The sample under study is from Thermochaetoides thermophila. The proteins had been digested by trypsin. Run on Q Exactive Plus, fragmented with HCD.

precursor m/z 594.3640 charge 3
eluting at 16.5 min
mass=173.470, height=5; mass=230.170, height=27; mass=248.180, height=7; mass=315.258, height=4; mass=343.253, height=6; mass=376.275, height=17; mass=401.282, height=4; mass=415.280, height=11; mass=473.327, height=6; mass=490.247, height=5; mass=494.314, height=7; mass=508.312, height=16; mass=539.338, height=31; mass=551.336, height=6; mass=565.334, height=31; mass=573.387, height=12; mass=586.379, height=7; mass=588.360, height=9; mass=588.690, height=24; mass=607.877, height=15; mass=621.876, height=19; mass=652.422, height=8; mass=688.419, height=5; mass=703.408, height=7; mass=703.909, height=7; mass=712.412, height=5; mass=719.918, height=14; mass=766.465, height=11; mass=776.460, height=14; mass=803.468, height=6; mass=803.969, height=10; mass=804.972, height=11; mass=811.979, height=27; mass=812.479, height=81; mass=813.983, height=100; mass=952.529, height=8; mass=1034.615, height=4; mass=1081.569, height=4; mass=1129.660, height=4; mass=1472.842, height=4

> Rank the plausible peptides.
- (+229.16)-LK(+229.16)EGENIYK(+229.16) | 0.99

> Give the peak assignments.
{"y_1": 376.28, "y_2": 539.34, "y_3": 652.42, "y_4": 766.47, "y_6": 952.53, "y_7": 1081.57, "y_8(2+)": 719.92, "b_1": 343.25, "b_3(2+)": 415.28, "b_5(2+)": 508.31, "b_6": 1129.66, "b_6(2+)": 565.33, "b_7(2+)": 621.88, "b_8(2+)": 703.41, "a_1": 315.26, "p-H2O(3+)": 588.36, "p-NH3(3+)": 588.69, "cleaved tag": 230.17, "b_8(2+) 13C": 703.91}

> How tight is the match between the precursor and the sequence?
By calculation the m/z is 594.3640, which means an error of -0.1 ppm.

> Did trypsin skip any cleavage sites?
It contains 1, located after K2.

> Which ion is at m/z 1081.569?
m/z 1081.569 is assigned as y_7, that is, the last 7 residues (EGENIYK), charge 1+.